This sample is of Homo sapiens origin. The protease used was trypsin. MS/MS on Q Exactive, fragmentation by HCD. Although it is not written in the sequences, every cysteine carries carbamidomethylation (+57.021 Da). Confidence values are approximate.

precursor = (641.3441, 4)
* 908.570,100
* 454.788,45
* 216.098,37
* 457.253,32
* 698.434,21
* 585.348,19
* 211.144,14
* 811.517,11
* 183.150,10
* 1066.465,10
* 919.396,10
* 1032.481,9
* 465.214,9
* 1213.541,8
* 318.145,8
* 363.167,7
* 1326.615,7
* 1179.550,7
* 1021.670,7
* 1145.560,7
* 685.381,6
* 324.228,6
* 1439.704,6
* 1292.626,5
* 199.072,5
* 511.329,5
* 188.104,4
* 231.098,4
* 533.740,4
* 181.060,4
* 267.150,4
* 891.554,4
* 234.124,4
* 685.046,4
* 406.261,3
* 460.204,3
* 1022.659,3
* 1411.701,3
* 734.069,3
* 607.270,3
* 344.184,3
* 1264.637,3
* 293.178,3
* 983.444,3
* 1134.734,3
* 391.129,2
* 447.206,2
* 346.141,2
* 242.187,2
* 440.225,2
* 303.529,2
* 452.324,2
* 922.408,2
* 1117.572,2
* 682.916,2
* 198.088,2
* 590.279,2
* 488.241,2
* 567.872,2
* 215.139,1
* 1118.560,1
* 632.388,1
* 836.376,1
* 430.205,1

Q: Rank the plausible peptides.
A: TNFFGTRDVCTELLPLIKPQGR
Confidence: high

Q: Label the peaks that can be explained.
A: 457.253 -> y4; 585.348 -> y5; 293.178 -> y5²⁺; 698.434 -> y6; 811.517 -> y7; 406.261 -> y7²⁺; 908.570 -> y8; 454.788 -> y8²⁺; 303.529 -> y8³⁺; 511.329 -> y9²⁺; 1134.734 -> y10; 567.872 -> y10²⁺; 632.388 -> y11²⁺; 682.916 -> y12²⁺; 685.046 -> y18³⁺; 734.069 -> y19³⁺; 216.098 -> b2; 363.167 -> b3; 440.225 -> y4-NH3; 198.088 -> b2-H2O; 199.072 -> b2-NH3; 346.141 -> b3-NH3; 922.408 -> b8-NH3; 188.104 -> a2; 183.150 -> LP-CO internal; 211.144 -> LP internal; 231.098 -> TE internal; 242.187 -> IK internal; 324.228 -> LLP internal; 344.184 -> TEL internal; 391.129 -> CTE internal; 430.205 -> GTRD internal; 452.324 -> PLIK internal; 685.381 -> y18³⁺ M+1

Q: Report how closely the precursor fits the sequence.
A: The mass error is +1.9 ppm, as the calculated m/z is 641.3429.

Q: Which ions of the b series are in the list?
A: b2 and b3.